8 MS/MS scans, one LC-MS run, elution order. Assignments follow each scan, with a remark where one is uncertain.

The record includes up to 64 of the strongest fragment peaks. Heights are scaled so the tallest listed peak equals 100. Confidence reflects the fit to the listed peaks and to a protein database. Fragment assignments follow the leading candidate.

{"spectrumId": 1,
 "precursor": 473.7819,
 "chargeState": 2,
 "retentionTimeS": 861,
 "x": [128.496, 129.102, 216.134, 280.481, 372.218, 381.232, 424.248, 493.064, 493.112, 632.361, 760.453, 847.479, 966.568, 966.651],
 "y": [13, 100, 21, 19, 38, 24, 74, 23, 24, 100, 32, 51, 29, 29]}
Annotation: 632.361 y6, 760.453 y7, 847.479 y8, 424.248 y8++, 129.102 y1-H2O, 372.218 y7-NH3++, 216.134 internal-SK
Assignment: VSKAELTAK
ID confidence: very likely
Elemental formula: C41H75N11O14
Species: Spironucleus salmonicida
Residues whose order the peaks leave open: A4-K9

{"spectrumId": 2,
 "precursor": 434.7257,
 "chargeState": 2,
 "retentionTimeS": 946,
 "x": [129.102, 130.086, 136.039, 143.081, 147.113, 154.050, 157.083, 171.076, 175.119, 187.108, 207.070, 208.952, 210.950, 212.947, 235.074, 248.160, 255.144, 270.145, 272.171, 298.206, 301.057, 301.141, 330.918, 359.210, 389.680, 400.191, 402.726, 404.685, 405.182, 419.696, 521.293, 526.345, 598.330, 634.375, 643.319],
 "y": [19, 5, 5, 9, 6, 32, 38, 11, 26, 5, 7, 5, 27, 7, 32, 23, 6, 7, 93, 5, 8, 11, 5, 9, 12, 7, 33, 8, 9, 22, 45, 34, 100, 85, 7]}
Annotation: 147.113 y1, 248.160 y2, 521.293 y5, 634.375 y6, 235.074 b2, 129.102 y1-H2O, 130.086 y1-NH3, 171.076 b2-CH4SO, 402.726 p-CH4SO++
Assignment: SM[Oxidation]LSSVTK
ID confidence: likely

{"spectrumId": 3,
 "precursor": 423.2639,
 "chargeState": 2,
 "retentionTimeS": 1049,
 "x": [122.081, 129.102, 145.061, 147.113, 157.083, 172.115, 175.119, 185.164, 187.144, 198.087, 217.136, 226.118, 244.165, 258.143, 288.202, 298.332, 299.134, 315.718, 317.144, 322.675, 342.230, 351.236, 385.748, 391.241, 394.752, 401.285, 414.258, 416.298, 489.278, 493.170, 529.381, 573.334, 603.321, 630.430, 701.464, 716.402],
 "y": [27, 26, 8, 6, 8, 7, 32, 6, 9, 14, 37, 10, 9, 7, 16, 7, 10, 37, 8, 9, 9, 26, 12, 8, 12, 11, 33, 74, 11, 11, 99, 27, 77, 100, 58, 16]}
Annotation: 175.119 y1, 288.202 y2, 416.298 y3, 529.381 y4, 630.430 y5, 315.718 y5++, 701.464 y6, 351.236 y6++, 394.752 y7++, 145.061 b2, 317.144 b4, 342.230 y6-H2O++, 385.748 y7-H2O++, 198.087 b3-H2O, 299.134 b4-H2O, 414.258 p-H2O++
Assignment: GSATIKLR
ID confidence: near certain
Elemental formula: C36H68N12O11
Species: Spironucleus salmonicida
Residues whose order the peaks leave open: none

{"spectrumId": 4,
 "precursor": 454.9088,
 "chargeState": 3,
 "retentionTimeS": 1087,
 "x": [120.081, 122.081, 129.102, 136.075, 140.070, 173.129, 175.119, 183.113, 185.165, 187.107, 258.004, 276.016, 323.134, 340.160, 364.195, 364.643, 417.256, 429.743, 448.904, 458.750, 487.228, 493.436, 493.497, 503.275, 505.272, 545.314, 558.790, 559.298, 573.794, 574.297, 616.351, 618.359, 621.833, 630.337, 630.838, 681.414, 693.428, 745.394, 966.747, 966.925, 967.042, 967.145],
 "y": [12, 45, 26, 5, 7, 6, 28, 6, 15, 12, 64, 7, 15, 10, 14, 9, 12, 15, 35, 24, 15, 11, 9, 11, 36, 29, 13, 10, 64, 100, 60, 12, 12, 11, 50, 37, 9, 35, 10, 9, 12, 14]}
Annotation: 175.119 y1, 417.256 y3, 545.314 y4, 616.351 y5, 745.394 y6, 429.743 y7++, 503.275 y8++, 364.195 y6-H2O++, 558.790 y9-NH3++, 340.160 b3-H2O, 487.228 b4-H2O, 448.904 p-H2O+++, 120.081 imm F
Assignment: QTQFLEAQNKR
ID confidence: near certain
Elemental formula: C58H95N19O19
Species: Spironucleus salmonicida
Residues whose order the peaks leave open: Q1-Q3, N9-K10

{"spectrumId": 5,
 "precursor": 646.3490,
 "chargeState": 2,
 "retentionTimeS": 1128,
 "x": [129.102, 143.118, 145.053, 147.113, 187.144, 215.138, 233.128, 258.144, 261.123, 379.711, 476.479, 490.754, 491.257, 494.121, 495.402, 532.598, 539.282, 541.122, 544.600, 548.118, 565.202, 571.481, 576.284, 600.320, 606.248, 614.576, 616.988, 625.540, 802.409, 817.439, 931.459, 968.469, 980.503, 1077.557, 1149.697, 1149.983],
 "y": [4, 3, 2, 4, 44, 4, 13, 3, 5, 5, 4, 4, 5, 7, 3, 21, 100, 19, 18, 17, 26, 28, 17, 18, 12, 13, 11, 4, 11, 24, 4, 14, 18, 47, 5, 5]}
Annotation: 147.113 y1, 817.439 y7, 980.503 y8, 490.754 y8++, 1077.557 y9, 539.282 y9++, 215.138 b2, 129.102 y1-H2O, 258.144 y2-H2O, 187.144 a2, 233.128 internal-PY-CO, 261.123 internal-PY
Assignment: TLPYGKNEIEK
ID confidence: very likely
Elemental formula: C58H94N14O19
Species: Spironucleus salmonicida
Residues whose order the peaks leave open: T1-L2, G5-E10

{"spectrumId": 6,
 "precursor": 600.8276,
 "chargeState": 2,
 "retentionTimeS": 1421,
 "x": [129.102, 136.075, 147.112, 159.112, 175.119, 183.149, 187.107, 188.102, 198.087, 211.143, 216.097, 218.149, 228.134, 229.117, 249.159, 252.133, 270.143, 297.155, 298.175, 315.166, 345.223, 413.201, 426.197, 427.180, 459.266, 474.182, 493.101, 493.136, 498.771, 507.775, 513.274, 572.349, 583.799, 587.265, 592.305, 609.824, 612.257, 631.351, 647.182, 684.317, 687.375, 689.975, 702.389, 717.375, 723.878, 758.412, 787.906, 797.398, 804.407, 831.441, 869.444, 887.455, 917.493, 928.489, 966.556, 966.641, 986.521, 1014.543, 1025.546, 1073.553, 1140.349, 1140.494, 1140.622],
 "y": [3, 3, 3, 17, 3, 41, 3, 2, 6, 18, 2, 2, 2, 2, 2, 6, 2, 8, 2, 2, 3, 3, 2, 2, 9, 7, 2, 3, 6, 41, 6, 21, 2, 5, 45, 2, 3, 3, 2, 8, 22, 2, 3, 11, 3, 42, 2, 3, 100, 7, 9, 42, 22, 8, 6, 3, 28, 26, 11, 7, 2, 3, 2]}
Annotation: 147.112 y1, 218.149 y2, 717.375 y7, 804.407 y8, 917.493 y9, 1014.543 y10, 507.775 y10++, 187.107 b2, 129.102 y1-H2O, 498.771 y10-H2O++, 159.112 a2, 183.149 internal-PI-CO, 211.143 internal-PI, 298.175 internal-PIS, 413.201 internal-PISD
Assignment: SVPISDAAEIAK
ID confidence: very likely
Elemental formula: C52H89N13O19
Species: Spironucleus salmonicida
Residues whose order the peaks leave open: S1-V2, D6-I10

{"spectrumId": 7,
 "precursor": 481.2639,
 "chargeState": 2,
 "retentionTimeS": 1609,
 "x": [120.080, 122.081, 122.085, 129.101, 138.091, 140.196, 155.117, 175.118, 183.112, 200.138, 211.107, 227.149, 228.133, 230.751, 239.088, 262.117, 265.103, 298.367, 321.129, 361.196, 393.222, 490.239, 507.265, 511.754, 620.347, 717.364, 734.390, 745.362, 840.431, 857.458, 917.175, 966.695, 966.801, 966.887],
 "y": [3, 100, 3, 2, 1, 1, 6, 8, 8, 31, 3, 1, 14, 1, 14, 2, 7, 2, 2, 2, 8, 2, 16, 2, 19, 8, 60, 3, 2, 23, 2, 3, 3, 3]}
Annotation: 175.118 y1, 393.222 y3, 507.265 y4, 620.347 y5, 734.390 y6, 228.133 b2, 490.239 y4-NH3, 717.364 y6-NH3, 211.107 b2-NH3, 200.138 a2, 262.117 internal-NF, 120.080 imm F
Assignment: NLNLNFAR
ID confidence: very likely
Elemental formula: C42H68N14O12
Species: Spironucleus salmonicida
Residues whose order the peaks leave open: N1-L2, F6-A7

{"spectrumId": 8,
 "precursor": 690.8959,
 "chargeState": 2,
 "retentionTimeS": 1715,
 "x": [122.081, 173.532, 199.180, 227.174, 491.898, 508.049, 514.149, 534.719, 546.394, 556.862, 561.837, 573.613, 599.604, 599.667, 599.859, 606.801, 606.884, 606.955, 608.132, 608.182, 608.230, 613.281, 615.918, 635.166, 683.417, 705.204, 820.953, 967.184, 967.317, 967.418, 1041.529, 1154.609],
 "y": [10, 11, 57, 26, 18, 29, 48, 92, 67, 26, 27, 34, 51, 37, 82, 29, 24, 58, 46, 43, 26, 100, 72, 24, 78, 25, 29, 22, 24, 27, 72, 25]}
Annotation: 683.417 y6, 1041.529 y9, 1154.609 y10, 227.174 b2, 199.180 a2
Assignment: LLIDDQPAVQLR
ID confidence: likely

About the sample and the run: Sample organism: Spironucleus salmonicida. Native anti-HA co-immunoprecipitation from wild-type and HA-CHC transgenic S. salmonicida trophozoites without cross-linking; SDS-PAGE, Instant blue staining, in-gel trypsin digestion; label-free LC-MS/MS on Orbitrap Fusion Lumos; Scaffold spectral-count filtering. Sample details: extract: native anti-HA co-immunoprecipitation eluate. Digest: trypsin. Recorded on Orbitrap Fusion Lumos.